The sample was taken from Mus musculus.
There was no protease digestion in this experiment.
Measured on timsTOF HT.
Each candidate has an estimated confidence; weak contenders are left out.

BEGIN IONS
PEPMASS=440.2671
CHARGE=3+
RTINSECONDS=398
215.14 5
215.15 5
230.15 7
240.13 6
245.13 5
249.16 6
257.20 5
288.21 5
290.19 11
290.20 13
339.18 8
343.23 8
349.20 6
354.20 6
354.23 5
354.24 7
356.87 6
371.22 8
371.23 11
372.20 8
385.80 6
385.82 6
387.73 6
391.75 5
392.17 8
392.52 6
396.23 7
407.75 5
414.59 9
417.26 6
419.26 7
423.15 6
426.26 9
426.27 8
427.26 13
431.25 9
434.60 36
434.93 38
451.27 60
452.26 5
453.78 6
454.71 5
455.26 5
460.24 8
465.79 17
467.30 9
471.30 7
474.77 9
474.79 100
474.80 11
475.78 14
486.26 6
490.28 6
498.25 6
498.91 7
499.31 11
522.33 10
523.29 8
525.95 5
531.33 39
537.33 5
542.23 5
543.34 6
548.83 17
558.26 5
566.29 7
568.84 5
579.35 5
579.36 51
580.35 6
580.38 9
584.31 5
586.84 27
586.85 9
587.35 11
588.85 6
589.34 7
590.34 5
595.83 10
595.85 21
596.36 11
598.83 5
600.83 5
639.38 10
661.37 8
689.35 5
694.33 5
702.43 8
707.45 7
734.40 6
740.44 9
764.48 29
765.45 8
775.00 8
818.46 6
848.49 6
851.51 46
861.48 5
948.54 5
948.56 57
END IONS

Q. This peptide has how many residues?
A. Number of residues: 11.

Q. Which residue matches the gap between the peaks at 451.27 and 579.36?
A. Measured gap 128.09 versus residue mass 128.09: a match to lysine (K).

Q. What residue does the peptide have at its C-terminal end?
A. R (arginine).

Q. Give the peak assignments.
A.
- y2 +LR, 288.21
- y3 +Y, 451.27
- y4 +K, 579.36
- y4++, 290.19
- y5 +K, 707.45
- y5++, 354.23
- y6 +G, 764.48
- y7 +S, 851.51
- y7++, 426.26
- y8 +P, 948.56
- y8++, 474.79
- y9++ +L, 531.33
- y10++ +E, 595.85
- b3 +KEL, 371.23
- b7, 740.44
- y7-H2O++, 417.26
- y8-H2O++, 465.79
- y10-H2O++, 586.84
- b2-H2O, 240.13
- b3-NH3, 354.20
- a2, 230.15
- a3, 343.23
- precursor-NH3+++, 434.60
- KK internal, 257.20
- PSGKKY internal, 661.37

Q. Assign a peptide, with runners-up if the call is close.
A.
  KELPSGKKYLR (prob. 99%)